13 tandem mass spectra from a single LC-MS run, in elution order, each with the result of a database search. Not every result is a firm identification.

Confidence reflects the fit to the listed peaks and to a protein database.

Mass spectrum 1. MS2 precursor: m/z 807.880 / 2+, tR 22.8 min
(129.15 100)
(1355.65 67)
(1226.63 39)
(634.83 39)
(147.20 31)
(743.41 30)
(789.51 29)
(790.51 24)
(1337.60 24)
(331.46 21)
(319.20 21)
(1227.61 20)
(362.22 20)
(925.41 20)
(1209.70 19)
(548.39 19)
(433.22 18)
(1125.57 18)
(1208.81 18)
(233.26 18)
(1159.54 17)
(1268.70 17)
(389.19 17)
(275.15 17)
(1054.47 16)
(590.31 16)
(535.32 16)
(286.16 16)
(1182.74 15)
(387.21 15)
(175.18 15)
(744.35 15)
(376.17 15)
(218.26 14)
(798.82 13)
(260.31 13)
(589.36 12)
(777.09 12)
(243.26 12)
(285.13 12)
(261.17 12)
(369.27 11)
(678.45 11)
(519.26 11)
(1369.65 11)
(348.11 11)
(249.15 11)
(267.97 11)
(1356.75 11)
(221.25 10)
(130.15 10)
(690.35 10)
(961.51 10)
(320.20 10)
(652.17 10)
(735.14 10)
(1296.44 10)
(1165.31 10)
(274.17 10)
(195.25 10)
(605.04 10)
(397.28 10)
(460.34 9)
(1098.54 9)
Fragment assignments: {"y1 +K": 147.20, "y2 +A": 218.26, "y3 +T": 319.20, "y7": 789.51, "y9 +E(+21.98)N": 1054.47, "y10 +A": 1125.57, "y11 +T": 1226.63, "y12 +E": 1355.65, "y12(2+)": 678.45, "b2 +MK": 260.31, "b3 +E": 389.19, "b10": 1159.54, "y1-18": 129.15, "y12-18": 1337.60, "a12": 1369.65, "precursor-18(2+)": 798.82, "y11 iso1": 1227.61, "y12 iso1": 1356.75}
First choice: MKETAENYLGHTAK + a sodium ion in place of a proton (+21.982 Da) (site open) (prob. 0.90)
Protein match: Stress-70 protein, mitochondrial (HSPA9, P38646)
Residues: 174-187

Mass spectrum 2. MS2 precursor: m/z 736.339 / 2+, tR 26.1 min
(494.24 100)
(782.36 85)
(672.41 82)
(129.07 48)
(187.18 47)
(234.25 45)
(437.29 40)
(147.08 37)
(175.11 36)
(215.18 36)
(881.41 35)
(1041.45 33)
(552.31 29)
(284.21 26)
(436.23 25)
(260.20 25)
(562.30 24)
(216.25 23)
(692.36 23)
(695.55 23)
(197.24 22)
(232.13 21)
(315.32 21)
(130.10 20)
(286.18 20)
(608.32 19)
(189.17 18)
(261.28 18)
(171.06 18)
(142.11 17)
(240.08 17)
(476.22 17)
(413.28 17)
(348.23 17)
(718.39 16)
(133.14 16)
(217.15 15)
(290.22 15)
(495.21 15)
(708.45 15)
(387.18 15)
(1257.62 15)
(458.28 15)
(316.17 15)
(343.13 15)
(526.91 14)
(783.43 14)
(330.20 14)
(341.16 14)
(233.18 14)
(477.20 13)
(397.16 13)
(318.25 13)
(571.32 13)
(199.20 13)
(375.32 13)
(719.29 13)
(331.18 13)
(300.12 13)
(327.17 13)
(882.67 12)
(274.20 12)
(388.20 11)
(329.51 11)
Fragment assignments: {"y1 +K": 147.08, "y2 +S": 234.25, "y3 +Y": 397.16, "y4 +P": 494.24, "y5 +N": 608.32, "y6(2+) +S": 348.23, "y7 +S": 782.36, "y8 +V": 881.41, "y9 +C(+57.02)": 1041.45, "y11 +SE": 1257.62, "b2 +LT": 215.18, "y1-18": 129.07, "y4-18": 476.22, "b3-18": 284.21, "b4-18": 413.28, "a2": 187.18, "a3": 274.20, "y4 iso1": 495.21, "y7 iso1": 783.43}
First choice: LTSEC(+57.02)VSSNPYSK (prob. 0.99)
Protein match: Cytoskeleton-associated protein 2-like (CKAP2L, Q8IYA6)
Residues: 103-115
Residues the ladder does not order: L1-T2, S3-E4

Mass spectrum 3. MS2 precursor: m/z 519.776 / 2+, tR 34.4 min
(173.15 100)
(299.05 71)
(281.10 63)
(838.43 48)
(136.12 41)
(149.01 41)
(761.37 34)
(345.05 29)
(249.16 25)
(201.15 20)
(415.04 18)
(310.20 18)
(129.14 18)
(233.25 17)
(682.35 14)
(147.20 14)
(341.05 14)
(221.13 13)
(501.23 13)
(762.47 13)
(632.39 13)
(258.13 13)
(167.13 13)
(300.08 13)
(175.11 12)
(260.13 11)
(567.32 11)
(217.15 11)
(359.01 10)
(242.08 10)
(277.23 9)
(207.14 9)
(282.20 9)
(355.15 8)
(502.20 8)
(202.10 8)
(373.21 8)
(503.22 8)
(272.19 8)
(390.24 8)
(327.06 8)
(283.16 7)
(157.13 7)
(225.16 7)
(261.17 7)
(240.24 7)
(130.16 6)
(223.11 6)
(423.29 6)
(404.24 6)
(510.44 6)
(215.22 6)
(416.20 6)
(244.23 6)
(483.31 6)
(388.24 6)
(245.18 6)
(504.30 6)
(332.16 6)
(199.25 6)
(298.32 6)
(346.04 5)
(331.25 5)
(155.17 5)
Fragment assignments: {"y1 +K": 147.20, "y2 +Y": 310.20, "y3 +L": 423.29, "y4 +S": 510.44, "y5 +G": 567.32, "y6 +D": 682.35, "y8 +GV": 838.43, "b2 +TV": 201.15, "b3 +G": 258.13, "y1-18": 129.14, "b3-18": 240.24, "a2": 173.15, "imm Y": 136.12}
First choice: TVGVDGSLYK (prob. 0.99)
Protein match: Hexokinase-1 (HK1, P19367)
Residues: 409-418
Termini: one end was not made by the enzyme
Residues the ladder does not order: T1-V2

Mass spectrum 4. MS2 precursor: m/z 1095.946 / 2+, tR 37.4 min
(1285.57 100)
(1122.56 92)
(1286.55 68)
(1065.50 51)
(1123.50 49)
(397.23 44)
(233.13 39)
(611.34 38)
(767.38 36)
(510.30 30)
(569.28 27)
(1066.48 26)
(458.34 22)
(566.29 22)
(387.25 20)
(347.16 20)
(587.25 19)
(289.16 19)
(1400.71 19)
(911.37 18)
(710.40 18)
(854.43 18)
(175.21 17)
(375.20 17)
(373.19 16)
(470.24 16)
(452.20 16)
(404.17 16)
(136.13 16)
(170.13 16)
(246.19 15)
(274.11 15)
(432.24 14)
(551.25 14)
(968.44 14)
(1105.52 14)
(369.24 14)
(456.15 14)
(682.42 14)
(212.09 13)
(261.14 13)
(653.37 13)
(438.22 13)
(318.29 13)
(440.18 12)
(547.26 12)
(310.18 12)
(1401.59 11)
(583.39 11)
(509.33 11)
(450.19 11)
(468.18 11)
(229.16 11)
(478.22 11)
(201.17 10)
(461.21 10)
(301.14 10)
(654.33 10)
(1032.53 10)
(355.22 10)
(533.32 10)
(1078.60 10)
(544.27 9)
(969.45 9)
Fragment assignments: {"y1 +R": 175.21, "y3 +GG": 289.16, "y4 +Y": 452.20, "y5 +G": 509.33, "y6 +G": 566.29, "y7 +S": 653.37, "y8 +G": 710.40, "y9 +G": 767.38, "y10 +S": 854.43, "y11 +G": 911.37, "y12 +G": 968.44, "y13 +P": 1065.50, "y13(2+)": 533.32, "y14 +G": 1122.56, "y15 +Y": 1285.57, "y16 +N(+0.98)": 1400.71, "b2 +NM": 246.19, "y14-17": 1105.52, "b2-17": 229.16, "b5-17": 440.18, "imm Y": 136.13, "y12 iso1": 969.45, "y13 iso1": 1066.48, "y14 iso1": 1123.50, "y15 iso1": 1286.55, "y16 iso1": 1401.59}
First choice: NMGGPYGGGN(+0.98)YGPGGSGGSGGYGGR (prob. 0.30); alternatively N(+0.98)MGGPYGGGNYGPGGSGGSGGYGGR (prob. 0.10)

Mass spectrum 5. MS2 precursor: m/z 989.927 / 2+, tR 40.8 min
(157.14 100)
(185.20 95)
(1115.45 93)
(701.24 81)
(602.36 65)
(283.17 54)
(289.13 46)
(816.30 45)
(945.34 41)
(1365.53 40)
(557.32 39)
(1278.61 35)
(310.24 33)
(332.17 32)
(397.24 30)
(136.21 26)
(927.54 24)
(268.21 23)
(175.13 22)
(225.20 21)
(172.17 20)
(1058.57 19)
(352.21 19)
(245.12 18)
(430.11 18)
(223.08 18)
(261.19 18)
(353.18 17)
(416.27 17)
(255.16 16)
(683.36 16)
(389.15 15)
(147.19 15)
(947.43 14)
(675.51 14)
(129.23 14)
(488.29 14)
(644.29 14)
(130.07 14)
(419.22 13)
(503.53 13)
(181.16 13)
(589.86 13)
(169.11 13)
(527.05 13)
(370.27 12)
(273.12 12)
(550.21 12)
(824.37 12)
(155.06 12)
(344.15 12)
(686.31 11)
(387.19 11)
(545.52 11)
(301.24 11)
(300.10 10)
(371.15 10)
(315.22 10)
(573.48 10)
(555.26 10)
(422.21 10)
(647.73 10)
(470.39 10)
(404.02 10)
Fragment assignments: {"y1 +K": 147.19, "y2 +Y": 310.24, "y3 +S": 397.24, "y4 +C(+57.02)": 557.32, "y5 +S": 644.29, "y6 +G": 701.24, "y7 +D": 816.30, "y8 +E": 945.34, "y9 +L": 1058.57, "y10 +G": 1115.45, "y12 +SY": 1365.53, "y15(2+) +PGQ": 824.37, "b2 +AI": 185.20, "b3 +M(+15.99)": 332.17, "a2": 157.14, "y11 or b12": 1278.61, "imm Y": 136.21}
First choice: AIM(+15.99)PGQSYGLEDGSC(+57.02)SYK (prob. 0.98)
Protein match: Heterogeneous nuclear ribonucleoprotein L (HNRNPL, P14866)
Residues: 458-475
Termini: one end was not made by the enzyme
Residues the ladder does not order: A1-I2, P4-Q6, S7-Y8

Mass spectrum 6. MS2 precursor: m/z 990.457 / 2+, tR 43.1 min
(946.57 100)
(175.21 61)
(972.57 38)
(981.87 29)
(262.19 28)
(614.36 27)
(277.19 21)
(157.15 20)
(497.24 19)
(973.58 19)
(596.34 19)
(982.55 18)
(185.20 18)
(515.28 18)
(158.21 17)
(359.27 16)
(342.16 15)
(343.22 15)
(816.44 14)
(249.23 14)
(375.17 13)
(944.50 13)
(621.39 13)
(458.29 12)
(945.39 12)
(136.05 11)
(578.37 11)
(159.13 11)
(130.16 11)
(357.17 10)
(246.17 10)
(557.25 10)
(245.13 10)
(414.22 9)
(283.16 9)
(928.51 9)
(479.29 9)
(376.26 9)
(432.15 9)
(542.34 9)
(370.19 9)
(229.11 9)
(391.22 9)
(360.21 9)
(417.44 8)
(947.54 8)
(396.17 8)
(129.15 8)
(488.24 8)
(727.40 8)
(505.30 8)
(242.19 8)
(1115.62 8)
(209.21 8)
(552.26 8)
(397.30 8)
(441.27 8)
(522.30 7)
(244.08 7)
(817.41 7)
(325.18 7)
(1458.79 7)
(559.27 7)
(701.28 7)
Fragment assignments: {"y1 +R": 175.21, "y2 +S": 262.19, "y3 +E": 391.22, "y5 +TE": 621.39, "b4": 522.30, "b6 +MY": 816.44, "b7 +Q": 944.50, "y1-18": 157.15, "y2-18": 244.08, "y2-17": 245.13, "b2-17": 277.19, "b4-17": 505.30, "a1": 129.15, "imm Y": 136.05, "imm W": 159.13, "b6 iso1": 817.41}
First choice: RHVEMYQWVETEESR as its M+1 isotope (prob. 0.99)
Protein match: Transmembrane protein 43 (TMEM43, Q9BTV4)
Residues: 117-131
Residues the ladder does not order: R1-E4, M5-Y6, W8-E10, T11-E12

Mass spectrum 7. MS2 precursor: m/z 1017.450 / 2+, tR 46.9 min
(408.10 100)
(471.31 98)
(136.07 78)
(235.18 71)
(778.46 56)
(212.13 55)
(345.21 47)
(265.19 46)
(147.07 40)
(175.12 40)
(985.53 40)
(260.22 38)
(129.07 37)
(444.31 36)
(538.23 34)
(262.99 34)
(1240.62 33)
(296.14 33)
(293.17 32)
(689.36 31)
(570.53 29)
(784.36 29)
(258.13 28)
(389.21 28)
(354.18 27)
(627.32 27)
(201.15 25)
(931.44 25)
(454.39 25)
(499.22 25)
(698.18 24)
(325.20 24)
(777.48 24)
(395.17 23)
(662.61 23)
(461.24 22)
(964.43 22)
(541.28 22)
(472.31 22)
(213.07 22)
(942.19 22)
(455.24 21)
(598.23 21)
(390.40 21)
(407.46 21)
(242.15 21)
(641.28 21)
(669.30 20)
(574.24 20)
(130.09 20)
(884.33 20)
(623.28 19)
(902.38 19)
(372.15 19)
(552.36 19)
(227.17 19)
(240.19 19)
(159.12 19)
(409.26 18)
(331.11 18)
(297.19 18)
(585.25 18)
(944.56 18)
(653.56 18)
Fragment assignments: {"y1 +K": 147.07, "y2 +I": 260.22, "y4 +PN": 471.31, "y5 +V": 570.53, "y8 +N(+0.98)MD": 931.44, "y10(2+) +TH": 585.25, "b2 +YE": 293.17, "b3 +D": 408.10, "b6 +IC(+57.02)P": 778.46, "b16(2+)": 944.56, "y1-18": 129.07, "y2-18": 242.15, "a2": 265.19, "y5-18 or b9(2+)": 552.36, "b3 iso1": 409.26, "y4 iso1": 472.31}
First choice: YEDIC(+57.02)PSTHN(+0.98)MDVPNIK (prob. 0.55); alternatively YEDIC(+57.02)PSTHNMDVPN(+0.98)IK (prob. 0.35)

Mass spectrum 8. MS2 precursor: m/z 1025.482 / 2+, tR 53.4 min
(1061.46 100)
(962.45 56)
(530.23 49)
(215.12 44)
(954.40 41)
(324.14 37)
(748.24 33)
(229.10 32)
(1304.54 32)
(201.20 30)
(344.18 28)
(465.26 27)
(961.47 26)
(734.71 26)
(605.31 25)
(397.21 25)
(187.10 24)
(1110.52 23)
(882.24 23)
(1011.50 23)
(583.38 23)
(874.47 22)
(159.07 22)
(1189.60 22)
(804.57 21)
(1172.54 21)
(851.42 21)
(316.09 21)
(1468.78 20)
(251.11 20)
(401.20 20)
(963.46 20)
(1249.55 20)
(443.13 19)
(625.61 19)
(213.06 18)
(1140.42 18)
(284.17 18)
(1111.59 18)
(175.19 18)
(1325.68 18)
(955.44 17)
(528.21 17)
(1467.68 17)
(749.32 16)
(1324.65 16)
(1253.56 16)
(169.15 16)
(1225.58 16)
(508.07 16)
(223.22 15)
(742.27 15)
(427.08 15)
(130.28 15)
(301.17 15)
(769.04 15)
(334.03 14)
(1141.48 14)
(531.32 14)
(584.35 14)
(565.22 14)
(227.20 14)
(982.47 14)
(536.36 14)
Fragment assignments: {"y3 +HLK": 397.21, "y4 +W": 583.38, "y10": 1225.58, "y11 +V": 1324.65, "y13(2+) +PD": 769.04, "y14(2+) +A": 804.57, "b2 +VD": 215.12, "b4 +ID": 443.13, "b9": 962.45, "b10 +V": 1061.46, "b14": 1467.68, "a2": 187.10, "imm W": 159.07, "b9 iso1": 963.46}
First choice: VDIDAPDVDVHGPDWHLK with a sodium ion in place of a proton (+21.982 Da); the site is not settled (prob. 0.90)
Protein match: Neuroblast differentiation-associated protein AHNAK (AHNAK, Q09666)

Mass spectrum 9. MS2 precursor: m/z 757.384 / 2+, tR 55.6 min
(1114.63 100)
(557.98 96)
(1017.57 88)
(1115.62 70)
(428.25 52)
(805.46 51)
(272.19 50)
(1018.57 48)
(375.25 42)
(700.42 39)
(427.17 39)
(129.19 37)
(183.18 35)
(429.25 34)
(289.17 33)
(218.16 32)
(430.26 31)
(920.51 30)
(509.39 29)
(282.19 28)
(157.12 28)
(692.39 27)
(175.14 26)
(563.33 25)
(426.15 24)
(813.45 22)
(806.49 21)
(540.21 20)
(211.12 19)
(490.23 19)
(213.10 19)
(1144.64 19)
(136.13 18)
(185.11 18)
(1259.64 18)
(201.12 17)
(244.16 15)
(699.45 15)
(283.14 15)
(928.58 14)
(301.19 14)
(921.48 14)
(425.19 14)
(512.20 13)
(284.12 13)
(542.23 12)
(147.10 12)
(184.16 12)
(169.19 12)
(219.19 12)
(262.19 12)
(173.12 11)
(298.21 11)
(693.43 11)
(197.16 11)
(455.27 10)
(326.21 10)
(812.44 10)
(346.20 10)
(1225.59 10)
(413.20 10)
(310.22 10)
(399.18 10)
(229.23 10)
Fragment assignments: {"y1 +R": 175.14, "y4 +FQI": 563.33, "y5 +E": 692.39, "y6 +I": 805.46, "y7 +D": 920.51, "y8 +P": 1017.57, "y8(2+)": 509.39, "y9 +P": 1114.63, "y9(2+)": 557.98, "b2 +VG": 157.12, "b3 +D": 272.19, "y3-17": 399.18, "y10-17": 1225.59, "a2": 129.19, "a3": 244.16, "y5 iso1": 693.43, "y6 iso1": 806.49, "y7 iso1": 921.48, "y8 iso1": 1018.57, "y9 iso1": 1115.62}
First choice: VGDQPPDIEFQIR (prob. 0.99)
Protein match: Dynamin-1 (DNM1, Q05193)
Residues: 145-157
Termini: one end was not made by the enzyme
Residues the ladder does not order: V1-G2, F10-I12

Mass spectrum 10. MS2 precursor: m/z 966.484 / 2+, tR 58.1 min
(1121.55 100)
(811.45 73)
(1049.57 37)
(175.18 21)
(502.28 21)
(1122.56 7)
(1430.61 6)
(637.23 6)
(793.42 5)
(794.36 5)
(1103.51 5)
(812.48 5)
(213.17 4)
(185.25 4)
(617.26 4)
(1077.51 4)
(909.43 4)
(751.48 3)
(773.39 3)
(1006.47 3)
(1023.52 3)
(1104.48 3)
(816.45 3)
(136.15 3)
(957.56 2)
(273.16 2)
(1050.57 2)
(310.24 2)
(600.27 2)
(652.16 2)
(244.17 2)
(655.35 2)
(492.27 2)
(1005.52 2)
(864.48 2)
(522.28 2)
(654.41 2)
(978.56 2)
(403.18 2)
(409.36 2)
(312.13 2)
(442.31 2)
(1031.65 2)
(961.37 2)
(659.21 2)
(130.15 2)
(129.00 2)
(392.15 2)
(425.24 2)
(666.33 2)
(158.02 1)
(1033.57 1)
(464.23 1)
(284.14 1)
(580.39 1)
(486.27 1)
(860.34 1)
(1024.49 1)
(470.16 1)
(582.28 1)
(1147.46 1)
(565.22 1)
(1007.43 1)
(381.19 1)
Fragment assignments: {"y1 +R": 175.18, "y4 +VLD": 502.28, "y5 +D": 617.26, "y7 +PP": 811.45, "b2 +VL": 213.17, "b5 +AGE(+21.98)": 492.27, "b10": 1006.47, "b11 +D": 1121.55, "b14 +PPD": 1430.61, "y2-17": 273.16, "y5-17": 600.27, "y8-17": 909.43, "y9-17": 1023.52, "b11-18": 1103.51, "a2": 185.25, "precursor-18(2+)": 957.56, "y7 iso1": 812.48, "b10 iso1": 1007.43, "y9-17 iso1": 1024.49}
First choice: VLAGETLSVNDPPDVLDR + a sodium ion in place of a proton (+21.982 Da) (site open) (prob. 0.90)
Protein match: Interleukin enhancer-binding factor 3 (ILF3, Q12906)
Residues: 183-200

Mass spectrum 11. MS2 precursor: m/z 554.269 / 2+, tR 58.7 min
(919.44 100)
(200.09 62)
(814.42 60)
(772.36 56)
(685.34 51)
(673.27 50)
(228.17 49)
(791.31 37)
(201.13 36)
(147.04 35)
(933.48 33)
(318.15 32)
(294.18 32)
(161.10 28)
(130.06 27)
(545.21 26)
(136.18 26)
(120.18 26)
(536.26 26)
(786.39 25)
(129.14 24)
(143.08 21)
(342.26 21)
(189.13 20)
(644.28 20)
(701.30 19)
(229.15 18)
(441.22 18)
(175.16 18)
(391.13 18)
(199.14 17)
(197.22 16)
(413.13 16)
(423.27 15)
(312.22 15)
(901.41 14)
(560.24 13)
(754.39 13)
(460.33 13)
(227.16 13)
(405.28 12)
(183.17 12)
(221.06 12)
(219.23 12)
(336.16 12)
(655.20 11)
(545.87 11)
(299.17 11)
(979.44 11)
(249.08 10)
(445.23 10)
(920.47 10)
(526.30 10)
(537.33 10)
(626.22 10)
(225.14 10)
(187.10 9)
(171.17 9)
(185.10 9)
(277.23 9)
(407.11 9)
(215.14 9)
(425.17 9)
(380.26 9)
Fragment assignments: {"y1 +K": 147.04, "y2 +F": 294.18, "y3 +E": 423.27, "y4 +D(+21.98)": 560.24, "y5 +L": 673.27, "y6 +V": 772.36, "y7 +F": 919.44, "y7(2+)": 460.33, "b2 +ST": 189.13, "b3 +F": 336.16, "b6 +VLD(+21.98)": 685.34, "b7 +E": 814.42, "y1-18": 129.14, "y1-17": 130.06, "y6-18": 754.39, "y7-18": 901.41, "b2-18": 171.17, "b3-18": 318.15, "a2": 161.10, "a7": 786.39, "precursor-18(2+)": 545.21, "imm F": 120.18, "y7 iso1": 920.47}
First choice: STFVLDEFK and a sodium ion in place of a proton (+21.982 Da), position not fixed by the fragments (prob. 0.90)
Protein match: Elongation factor 1-gamma (EEF1G, P26641)
Residues: 286-294

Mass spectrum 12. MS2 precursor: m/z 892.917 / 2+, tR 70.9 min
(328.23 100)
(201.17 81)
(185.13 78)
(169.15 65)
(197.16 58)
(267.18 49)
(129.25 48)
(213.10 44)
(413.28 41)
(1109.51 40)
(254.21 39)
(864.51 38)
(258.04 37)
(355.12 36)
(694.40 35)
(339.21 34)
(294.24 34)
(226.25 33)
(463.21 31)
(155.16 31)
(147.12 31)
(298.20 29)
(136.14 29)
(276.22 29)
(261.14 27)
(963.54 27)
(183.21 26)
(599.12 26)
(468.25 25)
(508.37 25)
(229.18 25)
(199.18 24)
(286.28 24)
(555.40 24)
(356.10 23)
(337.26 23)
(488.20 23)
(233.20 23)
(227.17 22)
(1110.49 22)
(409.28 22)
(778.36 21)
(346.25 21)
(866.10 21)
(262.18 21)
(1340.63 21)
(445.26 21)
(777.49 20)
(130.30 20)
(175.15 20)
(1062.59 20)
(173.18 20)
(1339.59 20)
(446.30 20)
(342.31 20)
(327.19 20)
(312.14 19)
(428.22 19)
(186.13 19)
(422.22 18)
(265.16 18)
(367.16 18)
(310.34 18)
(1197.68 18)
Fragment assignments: {"y1 +K": 147.12, "y2 +E": 276.22, "b3 +DDP": 328.23, "b12": 1339.59, "y1-18": 129.25, "y4-18": 428.22, "b2-18": 213.10, "b3-18": 310.34, "a4": 413.28, "b12 iso1": 1340.63}
First choice: DDPLTNLNTAFDVAEK with a sodium ion in place of a proton (+21.982 Da); the site is not settled (prob. 0.40)

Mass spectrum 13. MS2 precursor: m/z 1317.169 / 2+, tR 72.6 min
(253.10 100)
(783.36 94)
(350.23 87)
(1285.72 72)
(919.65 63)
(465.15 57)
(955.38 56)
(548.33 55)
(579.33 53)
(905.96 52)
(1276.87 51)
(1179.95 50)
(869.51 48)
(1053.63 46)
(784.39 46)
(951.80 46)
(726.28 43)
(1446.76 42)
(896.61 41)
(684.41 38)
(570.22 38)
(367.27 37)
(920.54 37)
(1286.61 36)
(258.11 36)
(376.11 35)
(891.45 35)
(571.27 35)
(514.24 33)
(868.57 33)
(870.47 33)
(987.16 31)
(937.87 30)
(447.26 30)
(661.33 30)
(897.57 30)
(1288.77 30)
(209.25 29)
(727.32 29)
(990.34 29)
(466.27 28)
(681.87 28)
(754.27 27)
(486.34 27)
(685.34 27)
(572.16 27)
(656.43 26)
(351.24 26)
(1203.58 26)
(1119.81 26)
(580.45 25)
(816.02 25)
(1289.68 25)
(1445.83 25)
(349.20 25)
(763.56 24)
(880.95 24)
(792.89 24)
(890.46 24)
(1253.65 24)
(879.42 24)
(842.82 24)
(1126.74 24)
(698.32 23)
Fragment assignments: none
First choice: unidentified

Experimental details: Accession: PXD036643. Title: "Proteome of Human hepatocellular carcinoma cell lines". Sample organism: Homo sapiens. Experimental condition: run type: fraction series; strain: HCCLM3; material: cultured cells; health: hepatocellular carcinoma; medium: DMEM with 10% fetal bovine serum; extract: whole-cell lysate tryptic peptides, high-pH reversed-phase fractionated; fraction: 3. The peptides come from proteins digested with trypsin. Acquisition details: instrument Q Exactive HF, fragmentation HCD. Low-resolution MS/MS; allow 0.5 m/z on fragment masses.